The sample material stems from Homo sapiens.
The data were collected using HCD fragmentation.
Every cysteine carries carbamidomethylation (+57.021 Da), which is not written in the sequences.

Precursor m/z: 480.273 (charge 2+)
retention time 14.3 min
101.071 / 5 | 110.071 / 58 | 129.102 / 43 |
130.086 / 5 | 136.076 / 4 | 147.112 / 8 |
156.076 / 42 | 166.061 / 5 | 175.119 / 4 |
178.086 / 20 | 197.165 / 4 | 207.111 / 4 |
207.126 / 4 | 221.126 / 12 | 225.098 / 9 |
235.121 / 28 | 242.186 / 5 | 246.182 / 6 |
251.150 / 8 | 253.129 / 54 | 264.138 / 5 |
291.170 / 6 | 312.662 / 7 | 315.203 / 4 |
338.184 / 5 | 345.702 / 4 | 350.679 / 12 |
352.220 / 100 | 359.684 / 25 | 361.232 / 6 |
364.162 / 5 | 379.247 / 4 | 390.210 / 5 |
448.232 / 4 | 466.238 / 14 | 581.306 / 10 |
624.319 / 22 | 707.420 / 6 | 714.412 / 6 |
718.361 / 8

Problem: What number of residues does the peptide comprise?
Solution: It contains 8 residues.

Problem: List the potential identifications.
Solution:
1. KLHSLQPH (confidence 0.95)

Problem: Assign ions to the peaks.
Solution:
101.071  imm Q
110.071  imm H
156.076  y(1)
225.098  int. HS
235.121  y(2)-H2O
242.186  b(2)
251.150  int. LH
253.129  y(2)
338.184  int. LHS
345.702  b(6)-NH3++
350.679  y(6)-H2O++
359.684  y(6)++
361.232  b(3)-H2O
364.162  y(3)-NH3
379.247  b(3)
466.238  int. HSLQ
581.306  y(5)
707.420  b(6)
718.361  y(6)

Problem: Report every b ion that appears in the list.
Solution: b2, b3 and b6.

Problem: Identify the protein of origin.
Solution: Cytoplasmic dynein 1 heavy chain 1 (DYNC1H1, Q14204), residues 4112 to 4119.

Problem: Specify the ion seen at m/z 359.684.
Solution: The ion at m/z 359.684 is y(6)++, corresponding to the last 6 residues (HSLQPH), charge 2+.

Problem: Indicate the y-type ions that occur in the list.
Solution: y1, y2, y5 and y6.